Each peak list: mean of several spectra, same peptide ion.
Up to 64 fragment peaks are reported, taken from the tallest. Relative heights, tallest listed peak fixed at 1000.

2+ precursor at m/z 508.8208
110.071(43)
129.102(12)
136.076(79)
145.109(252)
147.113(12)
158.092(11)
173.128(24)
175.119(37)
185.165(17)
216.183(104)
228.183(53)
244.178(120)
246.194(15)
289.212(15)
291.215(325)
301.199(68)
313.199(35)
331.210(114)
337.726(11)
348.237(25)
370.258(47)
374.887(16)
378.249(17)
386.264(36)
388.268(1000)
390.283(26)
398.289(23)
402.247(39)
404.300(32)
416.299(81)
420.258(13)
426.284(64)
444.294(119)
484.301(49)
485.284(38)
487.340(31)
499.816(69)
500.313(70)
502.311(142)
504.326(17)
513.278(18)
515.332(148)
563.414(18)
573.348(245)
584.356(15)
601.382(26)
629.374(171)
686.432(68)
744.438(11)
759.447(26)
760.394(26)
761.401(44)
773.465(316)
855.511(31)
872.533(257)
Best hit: [iTRAQ4plex]-VSLANPK[iTRAQ4plex]
Match confidence: secure, 99%
PTMs: an iTRAQ 4-plex tag on the N-terminus and an iTRAQ 4-plex tag on K7
Molecular formula: C40[13C]6H81N11[15N]2O12
Theoretical neutral mass: 1015.6270 Da
Annotation:
m/z 388.268: y(2)
m/z 291.215: y(1)
m/z 773.465: y(6)
m/z 145.109: tag ion
m/z 573.348: y(4)
m/z 629.374: b(5)
m/z 515.332: b(4)
m/z 502.311: y(3)
m/z 244.178: b(1)
m/z 444.294: b(3)
m/z 331.210: b(2)
m/z 216.183: a(1)
m/z 416.299: a(3)
m/z 500.313: prec-NH3^2
m/z 499.816: prec-H2O^2
m/z 686.432: y(5)
m/z 426.284: b(3)-H2O
m/z 484.301: y(3)-H2O
m/z 370.258: y(2)-H2O
m/z 485.284: y(3)-NH3
m/z 313.199: b(2)-H2O
m/z 487.340: a(4)
m/z 601.382: a(5)

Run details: The sample material stems from Plasmodium falciparum. The fragmentation method was HCD.